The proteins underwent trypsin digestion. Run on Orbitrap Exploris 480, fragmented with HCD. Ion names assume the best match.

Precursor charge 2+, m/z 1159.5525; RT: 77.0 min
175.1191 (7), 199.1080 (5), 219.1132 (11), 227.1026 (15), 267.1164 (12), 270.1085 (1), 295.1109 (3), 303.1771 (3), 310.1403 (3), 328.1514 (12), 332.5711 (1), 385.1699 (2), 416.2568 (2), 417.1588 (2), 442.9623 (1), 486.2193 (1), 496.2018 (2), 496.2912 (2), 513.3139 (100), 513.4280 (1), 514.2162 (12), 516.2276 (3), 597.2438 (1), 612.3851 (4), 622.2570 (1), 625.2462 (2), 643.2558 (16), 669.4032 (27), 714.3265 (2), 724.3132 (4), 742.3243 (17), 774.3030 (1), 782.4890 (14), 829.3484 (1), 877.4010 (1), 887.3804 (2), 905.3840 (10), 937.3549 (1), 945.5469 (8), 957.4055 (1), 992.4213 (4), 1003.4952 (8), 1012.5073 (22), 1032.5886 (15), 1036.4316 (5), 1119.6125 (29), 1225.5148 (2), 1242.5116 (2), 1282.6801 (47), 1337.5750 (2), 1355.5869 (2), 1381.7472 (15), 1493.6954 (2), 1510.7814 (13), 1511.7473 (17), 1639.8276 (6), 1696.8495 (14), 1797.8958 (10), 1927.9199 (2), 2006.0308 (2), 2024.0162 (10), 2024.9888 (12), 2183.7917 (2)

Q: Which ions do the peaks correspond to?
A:
  175.1191 y(1) +R
  303.1771 y(2) +Q
  416.2568 y(3) +I
  513.3139 y(4) +P
  612.3851 y(5) +V
  669.4032 y(6) +G
  782.4890 y(7) +L
  945.5469 y(8) +Y
  1032.5886 y(9) +S
  1119.6125 y(10) +S
  1282.6801 y(11) +Y
  1381.7472 y(12) +V
  1510.7814 y(13) +E
  1639.8276 y(14) +E
  1696.8495 y(15) +G
  1797.8958 y(16) +T
  2024.0162 y(18) +PE
  1012.5073 y(18)(2+)
  295.1109 b(2) +YM
  622.2570 b(5) +PET
  937.3549 b(8) +GEE
  1036.4316 b(9) +V
  496.2912 y(4)-NH3
  1003.4952 y(18)-H2O(2+)
  267.1164 a(2)
  199.1080 int. PE-CO
  227.1026 int. PE
  310.1403 int. PET-H2O
  328.1514 int. PET
  385.1699 int. PETG
  417.1588 int. ETGE
  514.2162 int. PETGE
  643.2558 int. PETGEE

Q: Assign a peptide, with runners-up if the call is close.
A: YMPETGEEVYSSYLGVPIQR
P(correct): 0.99

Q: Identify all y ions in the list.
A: y1, y2, y3, y4, y5, y6, y7, y8, y9, y10, y11, y12, y13, y14, y15, y16 and y18.